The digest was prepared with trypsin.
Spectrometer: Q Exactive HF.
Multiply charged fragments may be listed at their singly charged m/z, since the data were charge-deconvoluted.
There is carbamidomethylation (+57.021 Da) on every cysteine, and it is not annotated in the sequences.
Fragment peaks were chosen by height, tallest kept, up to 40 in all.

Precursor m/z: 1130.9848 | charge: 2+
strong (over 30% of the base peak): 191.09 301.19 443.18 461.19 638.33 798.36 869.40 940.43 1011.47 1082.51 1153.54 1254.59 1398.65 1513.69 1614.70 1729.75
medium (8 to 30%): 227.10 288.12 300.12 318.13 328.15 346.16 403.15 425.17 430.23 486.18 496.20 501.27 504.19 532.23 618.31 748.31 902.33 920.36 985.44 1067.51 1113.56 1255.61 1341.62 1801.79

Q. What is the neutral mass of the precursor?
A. Subtract 1.00728 from the m/z and multiply the result by 2: 2259.955 Da.

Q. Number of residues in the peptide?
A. Peptide length = 23 residues.

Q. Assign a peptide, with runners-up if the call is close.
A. [Acetyl]-TTTDADTDGSTAAAAACHAEGPK
Reliability: 99%

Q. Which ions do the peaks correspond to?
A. 227.10 = b(2)-H2O+, 288.12 = internal TDA, 300.12 = internal TTD-H2O, 301.19 = y(3)+, 318.13 = internal TTD, 328.15 = b(3)-H2O+, 346.16 = b(3)+, 403.15 = internal TDAD, 430.23 = y(4)+, 443.18 = b(4)-H2O+, 461.19 = b(4)+, 501.27 = y(5)+, 532.23 = b(5)+, 638.33 = y(6)+, 748.31 = b(7)+, 798.36 = y(7)+, 869.40 = y(8)+, 902.33 = b(9)-H2O+, 920.36 = b(9)+, 940.43 = y(9)+, 1011.47 = y(10)+, 1082.51 = y(11)+, 1153.54 = y(12)+, 1254.59 = y(13)+, 1341.62 = y(14)+, 1398.65 = y(15)+, 1513.69 = y(16)+, 1729.75 = y(18)+

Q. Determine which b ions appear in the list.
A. b3, b4, b5, b7 and b9.

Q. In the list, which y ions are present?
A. y3, y4, y5, y6, y7, y8, y9, y10, y11, y12, y13, y14, y15, y16 and y18.

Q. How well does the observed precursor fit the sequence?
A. Theoretical m/z 1130.9848; mass error 0.0 ppm.

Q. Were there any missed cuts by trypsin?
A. The peptide contains none.